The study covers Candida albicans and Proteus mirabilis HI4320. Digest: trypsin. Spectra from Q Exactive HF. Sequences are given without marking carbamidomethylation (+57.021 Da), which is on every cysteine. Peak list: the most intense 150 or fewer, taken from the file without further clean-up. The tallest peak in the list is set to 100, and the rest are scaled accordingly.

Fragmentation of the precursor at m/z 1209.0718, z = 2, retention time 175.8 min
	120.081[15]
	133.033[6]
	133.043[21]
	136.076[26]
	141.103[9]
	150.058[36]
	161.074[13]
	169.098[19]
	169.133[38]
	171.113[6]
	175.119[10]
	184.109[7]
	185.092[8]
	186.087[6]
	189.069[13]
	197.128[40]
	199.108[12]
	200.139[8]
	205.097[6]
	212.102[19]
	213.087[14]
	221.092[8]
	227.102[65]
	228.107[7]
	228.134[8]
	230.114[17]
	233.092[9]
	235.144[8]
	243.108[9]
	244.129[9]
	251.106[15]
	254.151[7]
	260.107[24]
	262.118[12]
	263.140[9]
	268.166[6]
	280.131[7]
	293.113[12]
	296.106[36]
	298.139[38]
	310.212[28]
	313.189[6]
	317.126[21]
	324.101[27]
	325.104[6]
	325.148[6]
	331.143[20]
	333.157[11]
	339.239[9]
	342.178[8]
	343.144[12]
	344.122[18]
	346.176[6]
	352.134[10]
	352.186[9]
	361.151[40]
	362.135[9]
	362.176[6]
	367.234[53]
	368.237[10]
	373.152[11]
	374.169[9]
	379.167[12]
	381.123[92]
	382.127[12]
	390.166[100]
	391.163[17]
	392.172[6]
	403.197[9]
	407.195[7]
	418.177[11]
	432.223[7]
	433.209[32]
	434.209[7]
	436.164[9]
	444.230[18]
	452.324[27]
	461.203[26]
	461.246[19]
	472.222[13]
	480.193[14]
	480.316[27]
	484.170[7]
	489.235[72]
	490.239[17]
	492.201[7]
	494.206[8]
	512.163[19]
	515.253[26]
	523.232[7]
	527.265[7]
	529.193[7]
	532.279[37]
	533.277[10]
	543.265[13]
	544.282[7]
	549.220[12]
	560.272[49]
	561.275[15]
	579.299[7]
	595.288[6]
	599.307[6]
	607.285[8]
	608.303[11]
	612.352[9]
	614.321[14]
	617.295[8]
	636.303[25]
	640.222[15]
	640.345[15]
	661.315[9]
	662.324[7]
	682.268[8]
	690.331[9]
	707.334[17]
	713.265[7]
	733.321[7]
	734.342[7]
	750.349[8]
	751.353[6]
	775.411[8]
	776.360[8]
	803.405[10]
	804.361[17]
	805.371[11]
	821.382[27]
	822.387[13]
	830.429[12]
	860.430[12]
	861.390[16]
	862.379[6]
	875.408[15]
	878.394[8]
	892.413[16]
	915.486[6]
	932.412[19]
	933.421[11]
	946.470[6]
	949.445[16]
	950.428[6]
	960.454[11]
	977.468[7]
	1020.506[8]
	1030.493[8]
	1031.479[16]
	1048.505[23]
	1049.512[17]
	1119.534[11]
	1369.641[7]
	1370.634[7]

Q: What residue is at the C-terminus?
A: M, methionine.

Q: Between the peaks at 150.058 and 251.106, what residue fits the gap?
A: gap=101.048; residue=threonine (T); residue mass=101.048

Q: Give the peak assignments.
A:
150.058: y1
251.106: y2
379.167: y3
1369.641: y12
169.098: b2
298.139: b3
461.203: b4
560.272: b5
707.334: b6
821.382: b7
892.413: b8
949.445: b9
1048.505: b10
233.092: y2-H2O
361.151: y3-H2O
362.135: y3-NH3
492.201: y4-H2O
549.220: y5-H2O
713.265: y6-NH3
280.131: b3-H2O
804.361: b7-NH3
875.408: b8-NH3
932.412: b9-NH3
1030.493: b10-H2O
1031.479: b10-NH3
141.103: a2
433.209: a4
532.279: a5
228.134: int. AGV
243.108: int. NAG
254.151: int. GVP
310.212: int. PVL
317.126: int. GMQ
331.143: int. GIC
333.157: int. FNA
342.178: int. NAGV
352.134: int. YGM
367.234: int. PVLG
381.123: int. CYG
390.166: int. PEY
418.177: int. GMQT
432.223: int. VFNA
444.230: int. LGIC
480.193: int. YGMQ
480.316: int. PVLGI
489.235: int. PEYV
494.206: int. GICY
512.163: int. CYGM
636.303: int. PEYVF
640.345: int. PVLGIC
750.349: int. PEYVFN
120.081: imm. F
133.043: imm. C(cam)
136.076: imm. Y
368.237: int. PVLG isotope
382.127: int. CYG isotope
434.209: a4 isotope
490.239: int. PEYV isotope
533.277: a5 isotope
561.275: b5 isotope
751.353: int. PEYVFN isotope
805.371: b7-NH3 isotope
822.387: b7 isotope
933.421: b9-NH3 isotope
1049.512: b10 isotope
1370.634: y12 isotope

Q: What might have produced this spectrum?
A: APEYVFNAGVPVLGICYGMQTM, 99%